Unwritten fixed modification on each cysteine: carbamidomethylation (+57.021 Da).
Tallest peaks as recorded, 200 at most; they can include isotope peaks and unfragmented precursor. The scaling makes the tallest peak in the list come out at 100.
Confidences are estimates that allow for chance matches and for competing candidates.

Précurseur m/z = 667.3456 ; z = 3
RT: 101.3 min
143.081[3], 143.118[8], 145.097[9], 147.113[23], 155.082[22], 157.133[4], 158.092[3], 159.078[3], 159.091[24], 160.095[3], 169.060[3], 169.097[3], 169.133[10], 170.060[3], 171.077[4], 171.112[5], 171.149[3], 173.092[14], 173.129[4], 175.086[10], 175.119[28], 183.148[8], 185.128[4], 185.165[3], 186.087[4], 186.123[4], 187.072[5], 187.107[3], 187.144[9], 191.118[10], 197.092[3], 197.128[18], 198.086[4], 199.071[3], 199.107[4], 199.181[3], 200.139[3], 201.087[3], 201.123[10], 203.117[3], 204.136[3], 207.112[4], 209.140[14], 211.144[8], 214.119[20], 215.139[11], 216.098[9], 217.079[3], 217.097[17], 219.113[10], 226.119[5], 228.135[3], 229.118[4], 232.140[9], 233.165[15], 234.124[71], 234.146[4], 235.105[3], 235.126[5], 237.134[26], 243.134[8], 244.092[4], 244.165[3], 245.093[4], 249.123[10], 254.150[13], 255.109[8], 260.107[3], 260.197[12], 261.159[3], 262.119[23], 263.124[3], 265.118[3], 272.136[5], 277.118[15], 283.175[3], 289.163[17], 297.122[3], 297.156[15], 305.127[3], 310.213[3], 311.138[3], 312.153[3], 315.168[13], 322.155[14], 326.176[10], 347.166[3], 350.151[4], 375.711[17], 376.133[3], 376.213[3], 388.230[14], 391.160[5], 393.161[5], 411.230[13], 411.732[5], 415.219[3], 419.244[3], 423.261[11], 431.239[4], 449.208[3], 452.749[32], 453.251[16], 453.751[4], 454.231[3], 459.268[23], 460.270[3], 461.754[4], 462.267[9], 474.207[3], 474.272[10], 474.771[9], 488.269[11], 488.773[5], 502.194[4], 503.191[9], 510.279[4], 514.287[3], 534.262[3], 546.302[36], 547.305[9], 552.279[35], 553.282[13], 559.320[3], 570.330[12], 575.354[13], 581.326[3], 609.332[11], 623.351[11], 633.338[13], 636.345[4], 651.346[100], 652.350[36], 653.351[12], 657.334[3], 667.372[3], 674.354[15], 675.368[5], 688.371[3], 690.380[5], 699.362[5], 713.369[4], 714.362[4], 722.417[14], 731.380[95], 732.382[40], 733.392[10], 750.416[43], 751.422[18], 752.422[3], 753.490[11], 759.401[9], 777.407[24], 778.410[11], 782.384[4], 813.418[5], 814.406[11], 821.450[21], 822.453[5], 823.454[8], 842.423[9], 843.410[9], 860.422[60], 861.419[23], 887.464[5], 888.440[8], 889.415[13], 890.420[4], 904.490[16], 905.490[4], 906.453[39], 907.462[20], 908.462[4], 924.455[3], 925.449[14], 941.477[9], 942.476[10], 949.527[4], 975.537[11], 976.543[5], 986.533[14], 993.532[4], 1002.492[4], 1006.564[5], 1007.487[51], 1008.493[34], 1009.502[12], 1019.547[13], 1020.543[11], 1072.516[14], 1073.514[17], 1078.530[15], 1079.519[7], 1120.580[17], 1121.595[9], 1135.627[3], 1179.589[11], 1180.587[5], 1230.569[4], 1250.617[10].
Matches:
  HVSIDVVATAFEGQSAVNR - 99%
Modifications: none | Monoisotopic mass: 1999.0123 Da | Error: +1.3 ppm | Bonds covered: 16 of 18 | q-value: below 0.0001 | Order taken from the database: H1-V2, S3-I4
Explained peaks:
175.12 → y1
289.16 → y2
388.23 → y3
459.27 → y4
546.30 → y5
674.35 → y6
731.38 → y7
860.42 → y8
1007.49 → y9
1078.53 → y10
1250.62 → y12
782.38 → y15++
237.13 → b2
552.28 → b5
651.35 → b6
326.18 → b6++
750.42 → b7
375.71 → b7++
821.45 → b8
411.23 → b8++
461.75 → b9++
993.53 → b10
158.09 → y1-NH3
272.14 → y2-NH3
657.33 → y6-NH3
713.37 → y7-H2O
419.24 → b4-H2O
534.26 → b5-H2O
633.34 → b6-H2O
904.49 → b9-H2O
452.75 → b9-H2O++
488.27 → b10-H2O++
209.14 → a2
623.35 → a6
722.42 → a7
143.12 → internal VA-CO
145.10 → internal AT-CO
155.08 → internal AT-H2O
159.08 → internal SA
169.06 → internal EG-H2O
169.10 → internal VS-H2O
171.11 → internal VA
173.09 → internal AT
173.13 → internal SI-CO
186.09 → internal GQ
186.12 → internal VN-CO
187.07 → internal EG
187.11 → internal VS
191.12 → internal AF-CO
198.09 → internal QS-H2O
201.12 → internal SI
214.12 → internal VN
216.10 → internal QS
219.11 → internal AF
229.12 → internal ID
249.12 → internal FE-CO
277.12 → internal FE
415.22 → internal VSID
376.21 → b7++ 13C
411.73 → b8++ 13C
453.25 → b9-H2O++ 13C
453.75 → b9-H2O++ 13C2
460.27 → y4 13C
488.77 → b10-H2O++ 13C
547.31 → y5 13C
553.28 → b5 13C
652.35 → b6 13C
653.35 → b6 13C2
732.38 → y7 13C
751.42 → b7 13C
752.42 → b7 13C2
822.45 → b8 13C
861.42 → y8 13C
905.49 → b9-H2O 13C
1008.49 → y9 13C
1009.50 → y9 13C2
Another precursor seems to contribute: NFMQNEFYLK (2+, m/z 667.32): y1 147.11, y2 260.20, b2 262.12, b3 393.16, y3 423.26, y4 570.33, y6 813.42, y7 941.48, y8 1072.52

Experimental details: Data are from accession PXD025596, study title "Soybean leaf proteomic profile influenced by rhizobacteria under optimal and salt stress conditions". The sample originates from Glycine max. Conditions of this sample: material: leaf; setting: growth chamber, vermiculite; time: 28 days after planting. The peptides come from proteins digested with trypsin. Analysis was carried out on Q Exactive HF.